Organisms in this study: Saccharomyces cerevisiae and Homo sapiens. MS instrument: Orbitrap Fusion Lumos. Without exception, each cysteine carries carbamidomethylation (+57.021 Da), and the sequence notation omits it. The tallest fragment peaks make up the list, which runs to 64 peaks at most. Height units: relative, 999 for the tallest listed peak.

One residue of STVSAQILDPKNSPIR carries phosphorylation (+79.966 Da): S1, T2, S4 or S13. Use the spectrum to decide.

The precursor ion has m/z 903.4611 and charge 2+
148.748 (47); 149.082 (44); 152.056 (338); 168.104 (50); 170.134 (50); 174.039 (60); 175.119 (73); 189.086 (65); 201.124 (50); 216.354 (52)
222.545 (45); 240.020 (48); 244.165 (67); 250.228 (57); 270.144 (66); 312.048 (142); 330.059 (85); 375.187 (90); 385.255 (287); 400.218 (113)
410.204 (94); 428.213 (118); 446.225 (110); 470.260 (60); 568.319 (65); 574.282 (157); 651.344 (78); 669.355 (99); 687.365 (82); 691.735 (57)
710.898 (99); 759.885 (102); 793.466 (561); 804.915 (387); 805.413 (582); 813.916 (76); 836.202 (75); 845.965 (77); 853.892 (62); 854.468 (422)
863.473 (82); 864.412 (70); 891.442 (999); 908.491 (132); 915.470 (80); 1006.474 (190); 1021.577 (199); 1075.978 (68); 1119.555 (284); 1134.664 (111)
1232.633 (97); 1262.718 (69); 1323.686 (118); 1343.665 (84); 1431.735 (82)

The site is S13: STVSAQILDPKNS(ph)PIR. The signal assigned to y7 at 891.442, y8 at 1006.474 and y9 at 1119.555 is compatible with S13 and not with S4. It is S13, and not T2, that fits y7 at 891.442, y8 at 1006.474 and y9 at 1119.555. Take y7 at 891.442, y8 at 1006.474 and y9 at 1119.555: this evidence fits S13 and not S1.

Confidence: 99%
Peak assignments: y7 (891.442) | y7-H3PO4 (793.466) | prec-H3PO4²⁺ (854.468) | y3 (385.255) | y9 (1119.555) | y9-H3PO4 (1021.577) | y8 (1006.474) | b6 (574.282) | y8-H3PO4 (908.491) | b5-H2O (428.213) | b13-H3PO4 (1323.686) | SAQI internal (400.218) | y10-H3PO4 (1134.664) | b5 (446.225) | b7-H2O (669.355) | y10 (1232.633) | b4 (375.187) | y11-NH3 (1343.665) | y12 (1431.735) | b7 (687.365) | b9 (915.470) | y1 (175.119) | y11-H3PO4 (1262.718) | b3-H2O (270.144) | y5-H3PO4 (568.319) | b2 (189.086) | QILD internal (470.260) | TV internal (201.124)